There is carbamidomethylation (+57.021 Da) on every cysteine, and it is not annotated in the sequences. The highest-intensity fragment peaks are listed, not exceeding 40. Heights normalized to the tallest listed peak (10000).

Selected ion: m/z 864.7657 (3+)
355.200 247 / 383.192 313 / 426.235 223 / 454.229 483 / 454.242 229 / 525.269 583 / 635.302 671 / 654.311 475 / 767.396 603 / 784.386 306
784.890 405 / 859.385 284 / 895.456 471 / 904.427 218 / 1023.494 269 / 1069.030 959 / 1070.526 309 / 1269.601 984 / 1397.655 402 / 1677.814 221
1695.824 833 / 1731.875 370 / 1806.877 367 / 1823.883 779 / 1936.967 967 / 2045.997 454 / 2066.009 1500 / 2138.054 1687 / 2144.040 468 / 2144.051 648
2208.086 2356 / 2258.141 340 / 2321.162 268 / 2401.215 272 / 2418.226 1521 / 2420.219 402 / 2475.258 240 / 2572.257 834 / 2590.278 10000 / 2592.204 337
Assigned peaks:
- y19, 2144.040
- y21 +YL, 2420.219
- y7-H2O, 784.386
Possible sequences:
#1 ATYLVDETGKIFHESVNDMPLGR: 0.60
#2 M[+15.9949]TTSIRQFTSSSSIKGSSGLGGGSSR: 0.10

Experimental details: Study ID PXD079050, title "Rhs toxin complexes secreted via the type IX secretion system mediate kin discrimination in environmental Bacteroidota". The sample under study is from Chryseobacterium nematophagum. Sample details: material: culture supernatant (secreted proteins); time: overnight culture; extract: TCA precipitation. Enzyme: trypsin. The instrument used was timsTOF HT.